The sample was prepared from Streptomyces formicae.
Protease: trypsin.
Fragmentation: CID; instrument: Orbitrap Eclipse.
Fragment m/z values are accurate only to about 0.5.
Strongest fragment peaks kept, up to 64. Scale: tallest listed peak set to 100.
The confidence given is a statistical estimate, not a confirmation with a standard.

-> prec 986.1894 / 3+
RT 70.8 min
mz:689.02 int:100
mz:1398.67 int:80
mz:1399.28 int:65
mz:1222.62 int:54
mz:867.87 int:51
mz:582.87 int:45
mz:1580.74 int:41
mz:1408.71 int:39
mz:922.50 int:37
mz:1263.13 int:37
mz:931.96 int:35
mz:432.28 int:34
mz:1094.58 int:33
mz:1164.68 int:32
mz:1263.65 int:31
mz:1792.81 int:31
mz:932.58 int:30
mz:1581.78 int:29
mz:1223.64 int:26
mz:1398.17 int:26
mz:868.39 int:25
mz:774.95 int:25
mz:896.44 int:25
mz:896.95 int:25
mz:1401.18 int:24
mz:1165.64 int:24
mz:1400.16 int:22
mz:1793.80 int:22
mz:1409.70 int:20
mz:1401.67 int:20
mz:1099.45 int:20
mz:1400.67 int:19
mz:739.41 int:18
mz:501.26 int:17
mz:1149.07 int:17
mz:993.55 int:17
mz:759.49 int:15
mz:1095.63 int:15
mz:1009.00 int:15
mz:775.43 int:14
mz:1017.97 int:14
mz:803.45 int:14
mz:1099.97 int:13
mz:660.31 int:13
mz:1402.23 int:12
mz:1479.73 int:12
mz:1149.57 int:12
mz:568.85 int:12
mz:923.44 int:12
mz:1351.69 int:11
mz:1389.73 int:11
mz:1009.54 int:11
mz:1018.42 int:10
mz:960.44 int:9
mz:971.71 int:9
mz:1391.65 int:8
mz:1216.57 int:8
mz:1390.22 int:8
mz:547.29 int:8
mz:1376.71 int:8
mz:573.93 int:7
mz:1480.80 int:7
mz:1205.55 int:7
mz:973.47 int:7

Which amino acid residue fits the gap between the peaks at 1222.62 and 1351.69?
Measured gap 129.07 versus residue mass 129.04: a match to glutamate (E).

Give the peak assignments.
432.28  y4
547.29  y5 +D
660.31  y6 +I
759.49  y7 +V
922.50  y8 +Y
993.55  y9 +A
1094.58  y10 +T
1222.62  y12 +GA
1351.69  y13 +E
1408.71  y14 +G
1479.73  y15 +A
1580.74  y16 +T
1792.81  y18 +PD
501.26  b3 2+ +[TMTpro]-K[TMTpro]YT
1164.68  b4 +Y
582.87  b4 2+
1376.71  b6 +PD
689.02  b6 2+
739.41  b7 2+ +T
774.95  b8 2+ +A
803.45  b9 2+ +G
867.87  b10 2+ +E
896.44  b11 2+ +G
931.96  b12 2+ +A
1017.97  b14 2+ +TA
1099.45  b15 2+ +Y
1149.07  b16 2+ +V
1263.13  b18 2+ +ID
573.93  b4-H2O 2+
973.47  b13-H2O 2+
1009.00  b14-H2O 2+
1391.65  b21 2+ or y14-NH3
923.44  y8 isotope
1095.63  y10 isotope
1223.64  y12 isotope
1409.70  y14 isotope
1480.80  y15 isotope
1581.78  y16 isotope
1793.80  y18 isotope

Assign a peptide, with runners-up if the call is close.
[TMTpro]-K[TMTpro]YTYPDTAGEGATAYVIDTGVR
Reliability: 0.99